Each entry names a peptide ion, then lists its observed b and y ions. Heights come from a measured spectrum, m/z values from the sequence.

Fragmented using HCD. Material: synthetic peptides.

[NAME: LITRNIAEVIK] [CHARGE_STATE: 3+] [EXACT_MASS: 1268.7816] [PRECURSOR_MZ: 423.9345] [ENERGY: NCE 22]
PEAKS
* 1010.60 -> 9 b9
* 911.53 -> 4 b8
* 786.47 -> 3 y7
* 711.45 -> 12 b6
* 598.37 -> 28 b5
* 578.86 -> 266 y10(2+)
* 559.34 -> 60 y5
* 522.31 -> 999 y9(2+)
* 488.31 -> 44 y4
* 471.79 -> 9 y8(2+)
* 391.75 -> 4 b7(2+)
* 359.27 -> 15 y3
* 356.23 -> 14 b6(2+)
* 299.69 -> 10 b5(2+)
* 260.20 -> 11 y2
* 242.67 -> 4 b4(2+)
* 227.18 -> 75 b2
* 147.11 -> 22 y1
$$$$

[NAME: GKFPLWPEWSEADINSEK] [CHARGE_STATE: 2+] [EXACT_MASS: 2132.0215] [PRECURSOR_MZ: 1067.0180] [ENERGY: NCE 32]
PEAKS
* 1800.84 -> 36 y15
* 1590.71 -> 99 y13
* 1543.72 -> 25 b13
* 1404.63 -> 999 y12
* 1307.57 -> 38 y11
* 1178.53 -> 126 y10
* 992.45 -> 162 y9
* 974.46 -> 120 y16(2+)
* 905.42 -> 35 y8
* 900.93 -> 221 y15(2+)
* 795.86 -> 191 y13(2+)
* 776.38 -> 74 y7
* 729.41 -> 498 b6
* 705.34 -> 89 y6
* 702.82 -> 34 y12(2+)
* 590.31 -> 166 y5
* 543.33 -> 159 b5
* 477.23 -> 146 y4
* 430.24 -> 65 b4
* 363.19 -> 94 y3
* 333.19 -> 240 b3
* 276.16 -> 21 y2
* 186.12 -> 198 b2
* 147.11 -> 70 y1
$$$$

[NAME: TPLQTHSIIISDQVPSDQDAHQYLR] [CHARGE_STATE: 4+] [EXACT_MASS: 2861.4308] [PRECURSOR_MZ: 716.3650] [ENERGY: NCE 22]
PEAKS
* 1533.83 -> 5 b14
* 1434.76 -> 3 b13
* 1329.62 -> 9 y11
* 1104.64 -> 15 b10
* 992.99 -> 10 y17(2+)
* 991.56 -> 27 b9
* 936.45 -> 36 y16(2+)
* 879.91 -> 77 y15(2+)
* 878.47 -> 19 b8
* 836.39 -> 34 y14(2+)
* 808.40 -> 4 y21(3+)
* 778.88 -> 23 y13(2+)
* 767.42 -> 68 b14(2+)
* 765.39 -> 4 b7
* 717.88 -> 86 b13(2+)
* 716.38 -> 999 y5
* 714.85 -> 54 y12(2+)
* 678.36 -> 4 b6
* 665.31 -> 323 y11(2+)
* 653.85 -> 28 b12(2+)
* 624.63 -> 14 y16(3+)
* 596.34 -> 17 b11(2+)
* 586.94 -> 7 y15(3+)
* 579.32 -> 4 y4
* 552.82 -> 38 b10(2+)
* 515.76 -> 3 y8(2+)
* 496.28 -> 68 b9(2+)
* 451.27 -> 3 y3
* 443.88 -> 33 y11(3+)
* 440.25 -> 15 b4
* 439.74 -> 26 b8(2+)
* 394.21 -> 5 y6(2+)
* 383.20 -> 8 b7(2+)
* 199.11 -> 3 b2
* 175.12 -> 4 y1
$$$$

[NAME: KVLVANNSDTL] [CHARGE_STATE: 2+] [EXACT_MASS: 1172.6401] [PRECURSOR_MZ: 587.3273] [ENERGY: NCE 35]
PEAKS
* 1042.55 -> 134 b10
* 941.51 -> 679 b9
* 833.40 -> 18 y8
* 826.48 -> 127 b8
* 739.45 -> 214 b7
* 734.33 -> 41 y7
* 625.40 -> 225 b6
* 521.78 -> 60 b10(2+)
* 511.36 -> 331 b5
* 440.32 -> 665 b4
* 413.74 -> 23 b8(2+)
* 370.23 -> 48 b7(2+)
* 348.18 -> 25 y3
* 341.25 -> 410 b3
* 233.15 -> 999 y2
* 228.17 -> 188 b2
* 132.10 -> 686 y1
$$$$

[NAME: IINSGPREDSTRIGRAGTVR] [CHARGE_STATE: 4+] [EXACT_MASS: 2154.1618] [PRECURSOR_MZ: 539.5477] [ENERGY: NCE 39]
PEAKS
* 982.50 -> 169 b9
* 681.37 -> 428 y19(3+)
* 661.02 -> 96 b19(3+)
* 644.86 -> 27 y12(2+)
* 643.67 -> 611 y18(3+)
* 628.00 -> 31 b18(3+)
* 605.66 -> 102 y17(3+)
* 594.32 -> 70 b17(3+)
* 587.34 -> 204 y11(2+)
* 576.65 -> 42 y16(3+)
* 535.27 -> 82 b10(2+)
* 503.29 -> 128 y5
* 499.60 -> 22 b14(3+)
* 432.26 -> 54 y4
* 430.24 -> 116 y12(3+)
* 415.25 -> 112 y8(2+)
* 391.90 -> 999 y11(3+)
* 375.24 -> 19 y3
* 358.71 -> 28 y7(2+)
* 329.21 -> 16 y9(3+)
* 274.19 -> 13 y2
* 227.18 -> 83 b2
* 175.12 -> 605 y1
$$$$

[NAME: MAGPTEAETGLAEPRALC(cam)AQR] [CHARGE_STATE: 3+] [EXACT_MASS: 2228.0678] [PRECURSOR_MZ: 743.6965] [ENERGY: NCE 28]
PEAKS
* 1049.52 -> 163 y20(2+)
* 1014.00 -> 452 y19(2+)
* 985.49 -> 246 y18(2+)
* 971.52 -> 24 y8
* 936.97 -> 360 y17(2+)
* 886.44 -> 542 y16(2+)
* 821.92 -> 999 y15(2+)
* 786.40 -> 619 y14(2+)
* 721.88 -> 486 y13(2+)
* 671.36 -> 328 y12(2+)
* 642.85 -> 46 y11(2+)
* 587.25 -> 34 b6
* 586.30 -> 82 y10(2+)
* 550.79 -> 46 y9(2+)
* 486.26 -> 275 y8(2+)
* 458.21 -> 20 b5
* 374.21 -> 12 y3
* 260.11 -> 91 b3
* 203.08 -> 152 b2
* 175.12 -> 32 y1
$$$$

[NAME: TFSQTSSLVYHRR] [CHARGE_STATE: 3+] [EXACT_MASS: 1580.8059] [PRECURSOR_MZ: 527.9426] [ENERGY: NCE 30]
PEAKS
* 740.89 -> 64 y12(2+)
* 667.35 -> 999 y11(2+)
* 623.84 -> 121 y10(2+)
* 559.81 -> 146 y9(2+)
* 509.28 -> 56 y8(2+)
* 465.77 -> 10 y7(2+)
* 336.16 -> 4 b3
* 249.12 -> 69 b2
* 175.12 -> 26 y1
$$$$

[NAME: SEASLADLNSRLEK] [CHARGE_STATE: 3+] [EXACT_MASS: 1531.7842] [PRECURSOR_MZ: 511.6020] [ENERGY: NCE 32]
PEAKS
* 1045.56 -> 78 y9
* 974.53 -> 83 y8
* 859.50 -> 62 y7
* 746.42 -> 106 y6
* 723.38 -> 80 y13(2+)
* 658.86 -> 999 y12(2+)
* 629.33 -> 36 b12(2+)
* 623.34 -> 423 y11(2+)
* 579.83 -> 254 y10(2+)
* 523.29 -> 345 y9(2+)
* 487.77 -> 118 y8(2+)
* 430.25 -> 72 y7(2+)
* 375.15 -> 23 b4
* 288.12 -> 93 b3
* 276.16 -> 19 y2
* 217.08 -> 586 b2
* 147.11 -> 243 y1
$$$$

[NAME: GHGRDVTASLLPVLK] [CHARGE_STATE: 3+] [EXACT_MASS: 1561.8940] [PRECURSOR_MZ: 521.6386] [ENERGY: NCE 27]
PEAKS
* 1107.59 -> 193 b11
* 1040.67 -> 19 y10
* 994.51 -> 194 b10
* 941.60 -> 99 y9
* 881.42 -> 169 b9
* 840.56 -> 377 y8
* 794.39 -> 181 b8
* 769.52 -> 686 y7
* 723.35 -> 128 b7
* 708.90 -> 49 b14(2+)
* 684.91 -> 999 y13(2+)
* 682.49 -> 312 y6
* 656.40 -> 15 y12(2+)
* 652.36 -> 129 b13(2+)
* 622.31 -> 124 b6
* 602.83 -> 202 b12(2+)
* 569.40 -> 541 y5
* 554.30 -> 623 b11(2+)
* 523.24 -> 40 b5
* 497.76 -> 509 b10(2+)
* 456.32 -> 860 y4
* 441.21 -> 702 b9(2+)
* 420.78 -> 11 y8(2+)
* 397.70 -> 638 b8(2+)
* 385.26 -> 54 y7(2+)
* 362.18 -> 670 b7(2+)
* 359.27 -> 17 y3
* 341.75 -> 12 y6(2+)
* 311.66 -> 275 b6(2+)
* 285.20 -> 37 y5(2+)
* 262.12 -> 186 b5(2+)
* 260.20 -> 323 y2
* 228.66 -> 40 y4(2+)
* 195.09 -> 352 b2
* 147.11 -> 245 y1
$$$$

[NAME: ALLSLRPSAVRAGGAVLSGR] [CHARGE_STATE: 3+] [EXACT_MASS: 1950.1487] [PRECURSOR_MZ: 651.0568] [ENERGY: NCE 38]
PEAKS
* 909.55 -> 82 b9
* 889.03 -> 155 b19(2+)
* 860.52 -> 94 b18(2+)
* 817.00 -> 221 b17(2+)
* 787.44 -> 443 y9
* 760.46 -> 232 b16(2+)
* 716.40 -> 229 y8
* 710.92 -> 218 b15(2+)
* 659.38 -> 103 y7
* 649.37 -> 999 y14(2+)
* 602.36 -> 124 y6
* 582.86 -> 206 b11(2+)
* 432.26 -> 109 y4
* 385.24 -> 74 b4
* 319.17 -> 62 y3
* 298.21 -> 121 b3
* 185.13 -> 683 b2
* 175.12 -> 827 y1
$$$$